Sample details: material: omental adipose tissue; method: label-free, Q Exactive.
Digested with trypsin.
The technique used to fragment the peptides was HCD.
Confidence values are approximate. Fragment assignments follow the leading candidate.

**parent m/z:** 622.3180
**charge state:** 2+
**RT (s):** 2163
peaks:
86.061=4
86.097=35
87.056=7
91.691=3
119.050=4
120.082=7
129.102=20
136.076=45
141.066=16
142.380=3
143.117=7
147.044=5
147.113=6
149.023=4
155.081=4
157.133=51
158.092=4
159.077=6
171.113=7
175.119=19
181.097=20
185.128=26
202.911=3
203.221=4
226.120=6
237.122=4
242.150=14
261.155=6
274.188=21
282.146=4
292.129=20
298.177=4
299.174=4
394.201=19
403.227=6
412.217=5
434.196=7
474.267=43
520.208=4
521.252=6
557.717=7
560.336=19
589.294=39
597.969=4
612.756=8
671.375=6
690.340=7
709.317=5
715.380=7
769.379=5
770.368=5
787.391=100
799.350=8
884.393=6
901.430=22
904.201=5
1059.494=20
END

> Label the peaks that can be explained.
immonium L/I at 86.10 | immonium N at 87.06 | GT-H2O internal at 141.07 | LG-CO internal at 143.12 | a2 at 157.13 | y1-NH3 at 158.09 | GT internal at 159.08 | LG internal at 171.11 | y1 at 175.12 | b2 at 185.13 | b3 at 242.15 | y2 at 274.19 | y7(2+) at 394.20 | y3 at 403.23 | y4 at 474.27 | y10-H2O(2+) at 521.25 | y5 at 589.29 | y6 at 690.34 | y7-H2O at 769.38 | b8 at 770.37 | y7 at 787.39 | y8 at 901.43 | y10 at 1059.49

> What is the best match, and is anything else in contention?
#1 ALGTNPTN[Deamidated]AEVR 0.99

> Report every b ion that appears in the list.
b2, b3 and b8.